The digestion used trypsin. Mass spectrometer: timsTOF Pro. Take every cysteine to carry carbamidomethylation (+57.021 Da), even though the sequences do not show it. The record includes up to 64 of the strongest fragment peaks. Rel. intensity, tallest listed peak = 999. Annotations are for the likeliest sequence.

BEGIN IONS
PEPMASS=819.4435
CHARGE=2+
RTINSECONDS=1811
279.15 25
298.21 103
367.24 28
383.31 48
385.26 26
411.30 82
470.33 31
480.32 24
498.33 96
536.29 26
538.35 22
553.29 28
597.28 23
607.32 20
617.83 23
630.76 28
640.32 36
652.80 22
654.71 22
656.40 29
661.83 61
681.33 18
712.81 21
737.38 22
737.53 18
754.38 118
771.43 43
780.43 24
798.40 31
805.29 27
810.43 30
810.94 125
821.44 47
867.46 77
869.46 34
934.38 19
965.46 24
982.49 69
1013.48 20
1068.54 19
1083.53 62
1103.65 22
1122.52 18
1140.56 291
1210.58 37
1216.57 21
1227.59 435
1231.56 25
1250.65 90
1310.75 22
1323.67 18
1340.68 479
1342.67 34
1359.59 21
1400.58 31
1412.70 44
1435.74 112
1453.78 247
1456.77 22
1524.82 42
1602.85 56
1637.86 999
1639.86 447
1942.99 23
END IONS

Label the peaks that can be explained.
- y5, 553.29
- y7, 754.38
- y8, 867.46
- y9, 982.49
- y10, 1083.53
- y11, 1140.56
- y12, 1227.59
- y13, 1340.68
- y14, 1453.78
- y15, 1524.82
- b3, 298.21
- b4, 411.30
- b5, 498.33
- b7, 656.40
- b8, 771.43
- y9-NH3, 965.46
- y13-NH3, 1323.67
- y13-H2O^2, 661.83
- y14-H2O, 1435.74
- b5-H2O, 480.32
- a5, 470.33
- prec-H2O^2, 810.43
- prec-NH3^2, 810.94

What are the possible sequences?
LAILSGTDINSGSVYK
ID confidence: 0.99

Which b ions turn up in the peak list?
b3, b4, b5, b7 and b8.

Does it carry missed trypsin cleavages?
Missed sites: 0.